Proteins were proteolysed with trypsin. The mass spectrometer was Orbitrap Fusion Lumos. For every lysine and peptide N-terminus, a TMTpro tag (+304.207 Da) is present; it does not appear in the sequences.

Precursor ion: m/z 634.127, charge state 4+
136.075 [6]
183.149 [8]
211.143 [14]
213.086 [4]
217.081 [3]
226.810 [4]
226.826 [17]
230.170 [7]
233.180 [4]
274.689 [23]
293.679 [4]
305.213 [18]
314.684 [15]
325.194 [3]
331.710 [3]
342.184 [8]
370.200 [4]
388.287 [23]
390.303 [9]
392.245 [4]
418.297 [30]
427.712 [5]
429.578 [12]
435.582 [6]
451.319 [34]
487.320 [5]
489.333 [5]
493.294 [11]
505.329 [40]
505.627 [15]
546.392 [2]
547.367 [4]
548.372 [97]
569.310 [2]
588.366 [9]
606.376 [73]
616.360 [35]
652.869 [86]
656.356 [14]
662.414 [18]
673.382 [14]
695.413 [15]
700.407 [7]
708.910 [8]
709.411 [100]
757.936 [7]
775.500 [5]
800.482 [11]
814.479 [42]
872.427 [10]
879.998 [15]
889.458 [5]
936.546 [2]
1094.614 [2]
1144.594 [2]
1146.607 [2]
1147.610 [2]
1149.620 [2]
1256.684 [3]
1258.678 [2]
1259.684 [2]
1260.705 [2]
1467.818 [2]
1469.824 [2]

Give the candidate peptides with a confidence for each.
STYTDKLPLMINPK
Reliability: confident, 99%

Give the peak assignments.
mz,ion
709.411,b7^2
548.372,y2
652.869,b6^2
814.479,b9^2
451.319,y1
274.689,y2^2
662.414,y3
305.213,whole tag
879.998,b10^2
211.143,int. LP
656.356,b3
493.294,b2
872.427,b5
183.149,int. LP-CO
342.184,int. PLM
757.936,b8^2
700.407,b7-H2O^2
136.075,imm. Y
775.500,y4
392.245,b1
331.710,y3^2
217.081,int. TD
936.546,b11^2
546.392,int. KL
569.310,int. PLMIN

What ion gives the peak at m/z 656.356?
The peak at m/z 656.356 is the ion b3, which here means the first 3 residues (STY), charge 1+.

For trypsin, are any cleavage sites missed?
Missed cleavage count: 1; located after K6.

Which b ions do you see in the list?
b1, b2, b3, b5, b6, b7, b8, b9, b10 and b11.

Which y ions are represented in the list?
y1, y2, y3 and y4.